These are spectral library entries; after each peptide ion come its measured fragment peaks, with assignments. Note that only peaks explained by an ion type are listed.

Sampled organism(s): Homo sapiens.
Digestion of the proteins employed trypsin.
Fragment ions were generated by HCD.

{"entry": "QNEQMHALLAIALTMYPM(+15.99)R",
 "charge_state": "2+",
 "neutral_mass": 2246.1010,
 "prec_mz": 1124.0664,
 "masses": [110.072, 136.076, 175.119, 355.210, 372.152, 419.205, 483.183, 500.212, 582.276, 740.315, 751.287, 768.303, 811.351, 814.362, 822.322, 839.356, 927.452, 935.406, 952.423, 998.488, 1048.494, 1065.519, 1092.057, 1115.054, 1115.551, 1118.600, 1182.603, 1249.634, 1295.700, 1344.778, 1408.776, 1479.804, 1616.869],
 "heights": [7, 9, 6, 4, 4, 14, 6, 7, 7, 7, 17, 8, 5, 8, 19, 21, 6, 14, 20, 25, 7, 19, 50, 40, 100, 22, 24, 7, 25, 23, 18, 17, 8],
 "label": ["immonium H", "immonium Y", "y1", "y3-64", "b3", "y3", "b4-17", "b4", "y4", "a6", "b6-17", "b6", "a7", "y6", "b7-17", "b7", "y7", "b8-17", "b8", "y8", "b9-17", "b9", "prec-64(2+)", "prec-18(2+)", "prec-17(2+)", "y10-64", "y10", "b11", "y11", "y12-64", "y12", "y13", "y14"]}
Estimated confidence: probable

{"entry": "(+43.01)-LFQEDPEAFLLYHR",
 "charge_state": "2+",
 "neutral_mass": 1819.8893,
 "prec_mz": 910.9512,
 "masses": [101.071, 110.072, 120.081, 129.102, 157.097, 175.119, 199.107, 227.102, 230.113, 233.165, 240.098, 248.138, 258.108, 261.159, 276.134, 295.151, 298.140, 301.129, 304.165, 312.178, 355.124, 373.135, 405.177, 445.208, 458.216, 475.241, 520.204, 573.307, 588.324, 701.409, 848.479, 919.513, 1048.553, 1128.586, 1145.610, 1260.625, 1389.671],
 "heights": [19, 9, 100, 23, 30, 32, 8, 16, 5, 14, 5, 2, 14, 9, 46, 3, 13, 6, 15, 16, 11, 10, 8, 6, 5, 18, 11, 5, 8, 14, 12, 17, 5, 2, 51, 6, 7],
 "label": ["immonium Q", "immonium H", "immonium F", "a1", "b1", "y1", "internal PE-28", "internal PE", "internal QE-28", "internal FL-28", "internal QE-18", "internal FQ-28", "internal QE", "internal FL", "internal FQ", "y2-17", "internal PEA", "internal YH", "b2", "y2", "internal QED-18", "internal QED", "internal FQE", "internal PEAF", "y3-17", "y3", "internal FQED", "y9(2+)", "y4", "y5", "y6", "y7", "y8", "y9-17", "y9", "y10", "y11"]}
Estimated confidence: confident